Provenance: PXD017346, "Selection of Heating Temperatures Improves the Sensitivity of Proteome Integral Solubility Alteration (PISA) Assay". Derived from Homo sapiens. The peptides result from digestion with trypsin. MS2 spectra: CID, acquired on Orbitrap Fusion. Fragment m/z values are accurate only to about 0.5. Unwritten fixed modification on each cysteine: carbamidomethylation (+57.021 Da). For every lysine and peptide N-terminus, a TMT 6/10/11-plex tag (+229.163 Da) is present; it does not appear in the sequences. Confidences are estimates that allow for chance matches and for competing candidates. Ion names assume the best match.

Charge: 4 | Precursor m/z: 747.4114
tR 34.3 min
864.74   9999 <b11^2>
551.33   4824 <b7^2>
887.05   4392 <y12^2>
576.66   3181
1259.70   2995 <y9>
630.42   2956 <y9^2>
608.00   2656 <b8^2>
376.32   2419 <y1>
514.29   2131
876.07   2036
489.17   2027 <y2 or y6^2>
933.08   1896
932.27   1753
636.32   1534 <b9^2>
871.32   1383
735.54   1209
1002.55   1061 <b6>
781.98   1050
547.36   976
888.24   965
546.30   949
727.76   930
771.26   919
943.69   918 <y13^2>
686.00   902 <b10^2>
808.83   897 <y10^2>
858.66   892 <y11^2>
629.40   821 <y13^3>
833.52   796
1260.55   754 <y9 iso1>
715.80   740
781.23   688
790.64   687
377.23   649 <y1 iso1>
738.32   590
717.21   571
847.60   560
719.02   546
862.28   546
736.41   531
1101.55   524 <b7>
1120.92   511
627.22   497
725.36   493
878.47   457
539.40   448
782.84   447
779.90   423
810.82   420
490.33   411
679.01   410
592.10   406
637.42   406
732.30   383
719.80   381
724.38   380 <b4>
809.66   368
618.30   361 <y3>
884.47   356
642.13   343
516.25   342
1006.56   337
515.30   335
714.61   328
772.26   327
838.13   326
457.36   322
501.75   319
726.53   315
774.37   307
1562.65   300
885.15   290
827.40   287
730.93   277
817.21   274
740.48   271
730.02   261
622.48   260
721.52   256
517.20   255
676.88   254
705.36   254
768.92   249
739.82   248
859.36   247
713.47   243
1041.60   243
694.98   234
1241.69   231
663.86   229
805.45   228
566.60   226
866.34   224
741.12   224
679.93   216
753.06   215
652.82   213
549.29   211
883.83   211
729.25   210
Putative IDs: {"ETTYYDVLGVKPN(+0.98)ATQEELK": 0.70, "ETTYYDVLGVKPNATQ(+0.98)EELK": 0.25}
Source protein: DnaJ homolog subfamily A member 1 (DNAJA1, P31689)
Neutral mass: 2985.616 Da